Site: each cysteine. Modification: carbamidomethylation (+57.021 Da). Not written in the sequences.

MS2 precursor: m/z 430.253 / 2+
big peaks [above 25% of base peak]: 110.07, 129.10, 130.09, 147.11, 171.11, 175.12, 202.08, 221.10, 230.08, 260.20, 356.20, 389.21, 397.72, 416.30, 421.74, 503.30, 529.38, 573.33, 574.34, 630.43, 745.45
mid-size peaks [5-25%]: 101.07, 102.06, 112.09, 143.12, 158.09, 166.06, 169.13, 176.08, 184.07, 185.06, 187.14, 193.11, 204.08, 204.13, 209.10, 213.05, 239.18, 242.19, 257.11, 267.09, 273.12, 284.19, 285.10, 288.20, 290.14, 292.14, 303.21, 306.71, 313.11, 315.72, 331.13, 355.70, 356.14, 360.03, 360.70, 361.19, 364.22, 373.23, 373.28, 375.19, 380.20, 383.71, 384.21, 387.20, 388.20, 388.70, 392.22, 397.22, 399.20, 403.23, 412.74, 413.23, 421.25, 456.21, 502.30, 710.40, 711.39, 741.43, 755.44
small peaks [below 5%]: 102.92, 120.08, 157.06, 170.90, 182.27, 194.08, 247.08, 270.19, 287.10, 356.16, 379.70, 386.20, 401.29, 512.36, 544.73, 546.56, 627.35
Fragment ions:
- 147.11: y1
- 303.21: y2
- 416.30: y3
- 529.38: y4
- 630.43: y5
- 315.72: y5 2+
- 745.45: y6
- 373.23: y6 2+
- 230.08: b2
- 331.13: b3
- 129.10: y1-H2O
- 130.09: y1-NH3
- 512.36: y4-NH3
- 306.71: y5-H2O 2+
- 364.22: y6-H2O 2+
- 213.05: b2-NH3
- 313.11: b3-H2O
- 202.08: a2
- 421.25: precursor-H2O 2+
- 421.74: precursor-NH3 2+
- 112.09: R-NH3 immonium
Call: NDTIIRK [0.99]
Modifications: none; Formula: C36H66N12O12; Calculated monoisotopic mass: 858.4923 Da; Intensity explained: 34%; Protein match: Mago nashi-like protein (AXG93_961s1310, A0A176VSR5); Observed mass: 858.491 Da; Stretches of unproven order: none

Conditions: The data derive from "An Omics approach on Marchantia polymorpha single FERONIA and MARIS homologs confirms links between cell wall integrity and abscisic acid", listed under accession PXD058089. The sample was prepared from Marchantia polymorpha. The proteins were cleaved with trypsin. Spectra were recorded on Q Exactive Plus using HCD fragmentation.